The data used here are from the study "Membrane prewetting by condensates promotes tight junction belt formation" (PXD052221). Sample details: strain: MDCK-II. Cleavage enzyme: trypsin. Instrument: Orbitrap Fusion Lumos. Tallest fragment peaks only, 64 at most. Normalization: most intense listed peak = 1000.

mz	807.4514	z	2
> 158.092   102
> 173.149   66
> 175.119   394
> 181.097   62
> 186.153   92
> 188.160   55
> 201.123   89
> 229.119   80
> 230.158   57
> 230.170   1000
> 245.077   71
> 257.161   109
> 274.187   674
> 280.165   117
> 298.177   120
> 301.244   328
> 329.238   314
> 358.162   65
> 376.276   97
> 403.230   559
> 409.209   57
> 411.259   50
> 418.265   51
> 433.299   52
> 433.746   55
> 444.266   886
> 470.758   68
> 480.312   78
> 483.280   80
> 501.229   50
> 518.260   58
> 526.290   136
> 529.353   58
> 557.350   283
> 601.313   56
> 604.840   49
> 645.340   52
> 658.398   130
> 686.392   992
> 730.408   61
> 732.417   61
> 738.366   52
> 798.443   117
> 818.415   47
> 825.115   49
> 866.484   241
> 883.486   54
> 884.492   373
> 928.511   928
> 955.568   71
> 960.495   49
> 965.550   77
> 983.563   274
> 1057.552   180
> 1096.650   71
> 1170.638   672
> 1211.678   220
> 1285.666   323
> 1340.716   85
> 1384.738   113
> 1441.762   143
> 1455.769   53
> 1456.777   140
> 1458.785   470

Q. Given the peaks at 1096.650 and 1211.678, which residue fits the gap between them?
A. A gap of 115.028 fits aspartate (D), residue mass 115.027.

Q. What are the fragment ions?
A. 230.170 tag ion, 686.392 b4, 928.511 y8, 444.266 b2, 274.187 y2, 1170.638 y10, 403.230 y3, 175.119 y1, 884.492 b6, 301.244 a1, 1285.666 y11, 329.238 b1, 557.350 b3, 983.563 b7, 866.484 b6-H2O, 1211.678 b9, 1057.552 y9, 526.290 internal PTVID, 658.398 a4, 298.177 internal PTV, 280.165 internal PTV-H2O, 798.443 precursor-H2O^2, 257.161 y2-NH3, 158.092 y1-NH3, 201.123 internal TV, 1340.716 b10, 229.119 internal DL, 965.550 b7-H2O, 955.568 a7, 1096.650 b8, 245.077 internal DE, 358.162 internal DLE, 730.408 y6, 518.260 y4, 529.353 a3, 501.229 y4-NH3, 411.259 internal PTVI

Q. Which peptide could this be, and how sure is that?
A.
1. (tmt)-VDLEPTVIDEVR - 99%

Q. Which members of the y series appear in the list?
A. y1, y2, y3, y4, y6, y8, y9, y10 and y11.

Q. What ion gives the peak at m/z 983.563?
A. The identity of the m/z 983.563 peak is b7: the first 7 residues (VDLEPTV), charge 1+.